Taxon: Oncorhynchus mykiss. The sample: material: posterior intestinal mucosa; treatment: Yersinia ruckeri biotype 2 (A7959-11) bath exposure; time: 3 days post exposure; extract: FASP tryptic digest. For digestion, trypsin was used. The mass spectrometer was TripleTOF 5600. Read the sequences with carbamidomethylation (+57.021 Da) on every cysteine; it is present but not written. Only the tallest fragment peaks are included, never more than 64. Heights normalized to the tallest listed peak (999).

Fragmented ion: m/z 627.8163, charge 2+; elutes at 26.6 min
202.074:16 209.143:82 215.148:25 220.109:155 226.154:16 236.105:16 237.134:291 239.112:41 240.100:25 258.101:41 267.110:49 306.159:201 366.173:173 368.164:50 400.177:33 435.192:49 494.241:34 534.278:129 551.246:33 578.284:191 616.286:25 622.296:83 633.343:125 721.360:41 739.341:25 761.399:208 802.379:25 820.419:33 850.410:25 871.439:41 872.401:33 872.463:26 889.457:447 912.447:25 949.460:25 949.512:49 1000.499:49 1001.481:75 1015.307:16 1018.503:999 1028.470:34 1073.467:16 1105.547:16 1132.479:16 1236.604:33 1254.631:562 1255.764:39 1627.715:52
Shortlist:
1. VHEQQVVEMR | very strong, 99%
Modifications: none | Monoisotopic mass: 1253.6187 Da | Precursor error: -0.5 ppm | Backbone bonds with an ion: 8 of 9 | Precursor neutral mass: 1253.618 Da | Order not fixed by the main ion series: M9-R10
Matched peaks:
| m/z | ion |
|---|---|
| 306.159 | y2 |
| 534.278 | y4 |
| 633.343 | y5 |
| 761.399 | y6 |
| 889.457 | y7 |
| 1018.503 | y8 |
| 578.284 | y9^2 |
| 237.134 | b2 |
| 366.173 | b3 |
| 494.241 | b4 |
| 622.296 | b5 |
| 721.360 | b6 |
| 820.419 | b7 |
| 949.460 | b8 |
| 871.439 | y7-H2O |
| 1000.499 | y8-H2O |
| 1001.481 | y8-NH3 |
| 209.143 | a2 |
| 1254.631 | precursor |
| 239.112 | internal HE-CO |
| 267.110 | internal HE |